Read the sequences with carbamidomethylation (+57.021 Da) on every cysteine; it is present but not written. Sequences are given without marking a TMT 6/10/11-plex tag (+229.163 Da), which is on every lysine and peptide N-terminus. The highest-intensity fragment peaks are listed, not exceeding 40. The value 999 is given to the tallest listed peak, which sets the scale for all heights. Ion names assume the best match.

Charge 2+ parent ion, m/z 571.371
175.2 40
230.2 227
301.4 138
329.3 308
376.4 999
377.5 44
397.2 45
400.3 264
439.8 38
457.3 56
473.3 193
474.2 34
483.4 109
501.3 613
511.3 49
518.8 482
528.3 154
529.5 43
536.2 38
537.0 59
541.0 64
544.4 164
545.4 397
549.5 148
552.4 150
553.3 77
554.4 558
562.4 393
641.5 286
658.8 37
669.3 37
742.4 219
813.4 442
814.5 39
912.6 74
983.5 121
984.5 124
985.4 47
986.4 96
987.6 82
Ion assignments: y1 = 376.4 | y4 = 641.5 | y5 = 742.4 | y6 = 813.4 | b1 = 329.3 | b2 = 400.3 | b3 = 501.3 | b5 = 669.3 | y3-18 = 552.4 | b3-18 = 483.4 | b4-18 = 554.4 | a1 = 301.4 | a4 = 544.4 | y2 or a3 = 473.3 | parent-18(2+) = 562.4 | y1 M+1 = 377.5 | y6 M+1 = 814.5
Interpretation: VATAPPK [0.95]
Formula: C47[13C]8H94N10[15N]2O13
Matched intensity: 66%
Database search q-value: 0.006
From protein: 480-kDa ankyrinG (Ank3, W6PPR4)
Residues: 2496-2502
Organism: Mus musculus

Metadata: The sample analysed here came from Mus musculus. Digestion of the proteins employed trypsin. Note that fragmentation was by CID. Fragments were measured at unit resolution, so match them within 0.5 m/z.